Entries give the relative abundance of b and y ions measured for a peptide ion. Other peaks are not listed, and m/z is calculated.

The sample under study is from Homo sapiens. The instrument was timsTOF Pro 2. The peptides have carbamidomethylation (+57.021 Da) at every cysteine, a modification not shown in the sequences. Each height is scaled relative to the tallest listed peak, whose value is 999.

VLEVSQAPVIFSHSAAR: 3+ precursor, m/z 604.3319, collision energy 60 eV
175.119   291 [y1]
213.160   413 [b2]
314.662   173 [y6++]
317.193   649 [y3]
342.202   390 [b3]
388.196   232 [y7++]
404.225   400 [y4]
441.271   513 [b4]
444.738   236 [y8++]
541.284   595 [y5]
542.799   454 [y10++]
578.317   300 [y11++]
628.316   463 [y6]
685.862   245 [y13++]
727.398   145 [b7]
775.385   999 [y7]
799.918   568 [y15++]
824.451   114 [b8]
888.469   777 [y8]
987.537   613 [y9]
1084.590   808 [y10]
1155.627   404 [y11]
1283.686   100 [y12]
1370.718   291 [y13]
1469.786   132 [y14]

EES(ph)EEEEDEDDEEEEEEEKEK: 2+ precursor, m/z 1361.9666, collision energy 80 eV
259.092   598 [b2]
276.155   802 [y2]
404.250   999 [y3]
426.091   795 [b3]
533.293   736 [y4]
555.133   348 [b4]
662.336   749 [y5]
684.176   690 [b5]
791.378   855 [y6]
813.219   210 [b6]
920.421   644 [y7]
942.261   493 [b7]
1049.463   315 [y8]
1057.288   440 [b8]
1178.506   270 [y9]
1186.331   460 [b9]
1307.548   375 [y10]
1416.385   250 [b11]
1422.575   230 [y11]
1537.602   59 [y12]
1666.645   243 [y13]
1781.672   125 [y14]
1910.714   276 [y15]

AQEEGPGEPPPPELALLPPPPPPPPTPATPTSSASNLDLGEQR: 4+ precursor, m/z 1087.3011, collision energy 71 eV
303.178   739 [y2]
329.146   471 [b3]
432.220   479 [y3]
458.188   593 [b4]
489.242   731 [y4]
515.210   276 [b5]
595.294   723 [y11++]
602.326   901 [y5]
612.262   398 [b6]
669.284   333 [b7]
717.353   747 [y6]
737.860   512 [y14++]
788.384   601 [y15++]
798.326   837 [b8]
830.437   585 [y7]
872.429   715 [y17++]
895.379   382 [b9]
922.953   577 [y18++]
944.480   349 [y8]
992.432   179 [b10]
1020.006   430 [y20++]
1031.512   479 [y9]
1068.532   325 [y21++]
1089.485   341 [b11]
1102.549   349 [y10]
1117.058   162 [y22++]
1165.585   366 [y23++]
1186.537   560 [b12]
1189.581   463 [y11]
1214.111   991 [y24++]
1262.638   317 [y25++]
1276.613   374 [y12]
1311.164   601 [y26++]
1315.580   560 [b13]
1377.661   503 [y13]
1428.664   252 [b14]
1474.713   325 [y14]
1499.701   284 [b15]
1575.761   455 [y15]
1612.785   276 [b16]
1646.798   154 [y16]
1725.869   999 [b17]
1743.851   219 [y17]
1822.922   552 [b18]
1941.951   154 [y19]

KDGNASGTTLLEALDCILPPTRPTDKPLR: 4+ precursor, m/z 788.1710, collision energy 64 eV
175.119   80 [y1]
244.129   159 [b2]
288.203   43 [y2]
301.151   97 [b3]
365.216   45 [y6++]
366.170   61 [b8++]
385.256   308 [y3]
413.743   92 [y7++]
415.194   59 [b4]
416.693   86 [b9++]
473.235   142 [b10++]
486.231   250 [b5]
491.793   84 [y8++]
513.351   999 [y4]
529.777   69 [b11++]
573.263   98 [b6]
590.844   194 [y10++]
594.299   86 [b12++]
628.378   69 [y5]
629.817   122 [b13++]
630.284   59 [b7]
639.370   786 [y11++]
686.359   112 [b14++]
695.912   440 [y12++]
729.425   81 [y6]
731.332   92 [b8]
743.873   9 [b15++]
752.454   271 [y13++]
826.478   174 [y7]
832.380   269 [b9]
832.469   369 [y14++]
889.983   422 [y15++]
936.972   76 [b18++]
945.464   559 [b10]
946.525   170 [y16++]
982.043   183 [y17++]
982.579   57 [y8]
985.499   72 [b19++]
1046.565   248 [y18++]
1058.548   130 [b11]
1083.627   36 [y9]
1084.549   47 [b21++]
1103.107   73 [y19++]
1159.649   58 [y20++]
1162.599   13 [b22++]
1180.680   37 [y10]
1187.590   114 [b12]
1258.627   157 [b13]
1260.696   91 [y22++]
1277.732   42 [y11]
1371.711   34 [b14]
1453.774   78 [y27++]
1486.738   12 [b15]
1646.769   58 [b16]
1759.853   10 [b17]
1872.937   9 [b18]
1892.042   13 [y16]

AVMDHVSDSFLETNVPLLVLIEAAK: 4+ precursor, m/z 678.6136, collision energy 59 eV
289.187   649 [y3]
531.314   649 [y5]
554.239   895 [b5]
644.398   921 [y6]
653.308   999 [b6]
743.466   908 [y7]
856.550   260 [y8]
942.399   376 [b9]
969.634   558 [y9]
1066.687   921 [y10]
1089.467   700 [b10]
1202.551   558 [b11]

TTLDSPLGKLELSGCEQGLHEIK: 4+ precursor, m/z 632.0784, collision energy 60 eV
203.103   999 [b2]
260.197   398 [y2]
263.653   260 [y4++]
316.187   253 [b3]
320.195   318 [y5++]
348.706   375 [y6++]
389.239   390 [y3]
431.214   180 [b4]
518.246   237 [b5]
526.298   953 [y4]
557.271   264 [y9++]
585.782   425 [y10++]
615.298   222 [b6]
629.298   268 [y11++]
639.382   245 [y5]
678.374   96 [b13++]
685.840   413 [y12++]
696.404   976 [y6]
728.383   34 [b7]
750.362   176 [y13++]
806.904   191 [y14++]
824.462   670 [y7]
899.462   314 [y16++]
913.499   84 [b9]
953.505   562 [y8]
956.004   253 [y17++]
1004.530   291 [y18++]
1026.583   138 [b10]
1105.560   176 [y20++]
1113.536   283 [y9]
1155.626   165 [b11]
1170.557   513 [y10]
1257.589   609 [y11]
1355.742   153 [b13]
1370.673   230 [y12]
1499.716   168 [y13]
1612.800   318 [y14]
1740.895   318 [y15]

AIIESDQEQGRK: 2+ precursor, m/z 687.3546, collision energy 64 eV
185.128   319 [b2]
298.213   72 [b3]
303.214   181 [y2]
360.235   232 [y3]
427.255   261 [b4]
488.294   282 [y4]
514.287   206 [b5]
617.337   677 [y5]
745.395   767 [y6]
757.373   134 [b7]
860.422   355 [y7]
886.415   156 [b8]
947.454   999 [y8]
1076.497   474 [y9]
1189.581   543 [y10]
1302.665   188 [y11]

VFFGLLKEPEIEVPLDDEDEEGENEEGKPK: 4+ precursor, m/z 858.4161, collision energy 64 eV
215.145   533 [y4++]
244.166   999 [y2]
247.144   714 [b2]
372.261   619 [y3]
429.282   457 [y4]
451.234   619 [b4]
494.241   809 [y9++]
558.325   609 [y5]
564.318   533 [b5]
637.363   809 [b11++]
677.402   989 [b6]
687.367   447 [y6]
701.884   400 [b12++]
745.318   295 [y13++]
801.410   190 [y7]
860.345   571 [y15++]
916.887   552 [y16++]
930.453   647 [y8]
934.540   533 [b8]
965.413   752 [y17++]
971.514   304 [b17++]
987.474   190 [y9]
1014.948   638 [y18++]
1031.592   238 [b9]
1116.517   447 [y10]
1160.635   552 [b10]
1245.559   181 [y11]
1249.059   542 [y22++]
1273.719   219 [b11]
1360.586   181 [y12]
1402.762   428 [b12]
1489.629   419 [y13]
1501.830   114 [b13]
1604.656   352 [y14]
1719.683   457 [y15]
1832.767   209 [y16]
1929.820   361 [y17]

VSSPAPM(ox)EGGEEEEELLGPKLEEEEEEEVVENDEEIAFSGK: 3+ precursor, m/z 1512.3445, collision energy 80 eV
291.166   859 [y3]
438.235   687 [y4]
442.230   634 [b5]
509.272   999 [y5]
539.282   505 [b6]
622.356   483 [y6]
880.441   687 [y8]
995.468   580 [y9]
1337.622   655 [y12]
1339.614   516 [y23++]
1436.690   483 [y13]
1445.574   322 [b14]
1565.733   107 [y14]
1739.294   354 [y30++]
1857.806   644 [b18]
1892.818   279 [b34++]